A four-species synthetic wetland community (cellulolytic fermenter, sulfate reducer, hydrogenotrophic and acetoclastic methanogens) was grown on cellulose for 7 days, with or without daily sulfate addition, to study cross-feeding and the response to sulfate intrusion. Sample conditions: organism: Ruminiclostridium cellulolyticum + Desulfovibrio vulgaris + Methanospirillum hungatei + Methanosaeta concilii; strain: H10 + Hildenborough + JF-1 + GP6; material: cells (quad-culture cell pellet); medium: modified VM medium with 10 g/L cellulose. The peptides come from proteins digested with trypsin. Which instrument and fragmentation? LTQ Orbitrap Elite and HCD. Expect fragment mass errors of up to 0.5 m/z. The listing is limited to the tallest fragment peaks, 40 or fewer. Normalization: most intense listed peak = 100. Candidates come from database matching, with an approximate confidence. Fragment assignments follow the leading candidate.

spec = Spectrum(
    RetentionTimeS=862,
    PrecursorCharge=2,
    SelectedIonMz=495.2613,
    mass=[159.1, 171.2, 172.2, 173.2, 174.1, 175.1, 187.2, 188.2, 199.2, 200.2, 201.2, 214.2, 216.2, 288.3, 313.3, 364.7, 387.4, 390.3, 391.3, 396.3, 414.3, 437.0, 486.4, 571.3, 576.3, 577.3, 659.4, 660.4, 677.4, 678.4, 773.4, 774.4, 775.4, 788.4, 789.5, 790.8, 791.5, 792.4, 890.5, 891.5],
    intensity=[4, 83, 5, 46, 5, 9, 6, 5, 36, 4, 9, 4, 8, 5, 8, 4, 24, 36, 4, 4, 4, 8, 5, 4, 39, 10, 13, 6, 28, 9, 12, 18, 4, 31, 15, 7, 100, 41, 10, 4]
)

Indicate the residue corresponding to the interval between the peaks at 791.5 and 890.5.
The distance between the peaks is 99.0, which fits the residue mass of valine (V), 99.1.

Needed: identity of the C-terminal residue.
Arginine (R)

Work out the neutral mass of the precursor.
The expression (m/z − 1.00728) × 2 evaluates to 988.508 Da.

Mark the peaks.
175.1 -> y1+, 390.3 -> y4+, 576.3 -> y5+, 677.4 -> y6+, 791.5 -> y7+, 890.5 -> y8+, 199.2 -> b2+, 313.3 -> b3+, 414.3 -> b4+, 659.4 -> y6-H2O+, 773.4 -> y7-H2O+, 774.4 -> y7-NH3+, 387.4 -> y7-H2O++, 437.0 -> y8-H2O++, 171.2 -> a2+, 486.4 -> p-H2O++, 159.1 -> immonium W, 391.3 -> y4+ isotope, 577.3 -> y5+ isotope, 678.4 -> y6+ isotope, 775.4 -> y7-NH3+ isotope, 792.4 -> y7+ isotope, 891.5 -> y8+ isotope

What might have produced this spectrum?
VVNTWGSAR (0.99)

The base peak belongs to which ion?
At m/z 791.5: y7+, corresponding to the last 7 residues (NTWGSAR), charge 1+.

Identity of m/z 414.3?
The annotation at m/z 414.3 is b4+, which stands for the first 4 residues (VVNT), charge 1+.

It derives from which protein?
cellulase (Ccel_0735, B8I7V7, Ruminiclostridium cellulolyticum), residues 388 to 396.